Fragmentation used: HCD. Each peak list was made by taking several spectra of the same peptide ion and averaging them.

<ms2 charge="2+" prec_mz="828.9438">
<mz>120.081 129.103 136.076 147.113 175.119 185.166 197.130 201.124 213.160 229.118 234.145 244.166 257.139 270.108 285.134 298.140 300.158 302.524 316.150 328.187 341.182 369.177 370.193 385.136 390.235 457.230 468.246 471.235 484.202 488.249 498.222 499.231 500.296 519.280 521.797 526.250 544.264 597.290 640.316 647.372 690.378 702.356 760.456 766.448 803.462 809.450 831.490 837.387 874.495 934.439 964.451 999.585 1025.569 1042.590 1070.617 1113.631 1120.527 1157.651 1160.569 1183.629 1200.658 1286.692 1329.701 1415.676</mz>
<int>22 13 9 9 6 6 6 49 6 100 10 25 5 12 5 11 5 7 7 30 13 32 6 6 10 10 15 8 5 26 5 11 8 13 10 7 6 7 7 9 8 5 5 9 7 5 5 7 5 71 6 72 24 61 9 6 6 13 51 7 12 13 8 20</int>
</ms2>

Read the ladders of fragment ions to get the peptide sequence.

Neutral precursor mass: 1655.873 Da, from m/z 828.9438 at charge 2+.

y ions, from the C-terminus, starting at water plus a proton (19.018):
y1 147.113: +128.095 = K
y2 234.145: +87.032 = S
y? 390.235: +156.090 = a gap (could be R, or G + V, in either order)
y? 519.280: +129.045 = E
y? 690.378: +171.098 = K(+43.01)
y? 803.462: +113.084 = L/I
y? 874.495: +71.033 = A
y? 1042.590: +168.095 = a gap (could be A + P, in either order)
y? 1113.631: +71.041 = A
y? 1200.658: +87.027 = S
y? 1329.701: +129.043 = E
Taking the last y ion from MH+ leaves 327.18 = a gap that this step does not resolve

Here is the b series, read from the N-terminus and starting from a proton (1.007):
b2 229.118: +228.111 = a gap (could be D + L/I, or E + V, or M + P, in either order)
b3 328.187: +99.069 = V
b4 457.230: +129.043 = E
b5 544.264: +87.034 = S

Sequence with mass gaps: {228.111}VESA{168.095}ALK(+43.01)E{156.090}SK. Each L may be isoleucine.

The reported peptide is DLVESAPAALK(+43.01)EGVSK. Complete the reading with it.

Gap 228.111 -> DL (228.111)
Gap 168.095 -> PA (168.090)
Gap 156.090 -> GV (156.090)
Peptide mass: 1655.873 Da (calculated).

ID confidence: confident
Peak assignments:
129.103,y1-18
147.113,y1
185.166,internal-LV-28
201.124,a2
213.160,internal-LV
229.118,b2
234.145,y2
298.140,internal-VES-18
316.150,internal-VES
328.187,b3
390.235,y4
457.230,b4
519.280,y5
521.797,y10^2
526.250,b5-18
544.264,b5
597.290,b6-18
690.378,y6
803.462,y7
874.495,y8
1025.569,y10-17
1042.590,y10
1113.631,y11
1183.629,y12-17
1200.658,y12
1329.701,y13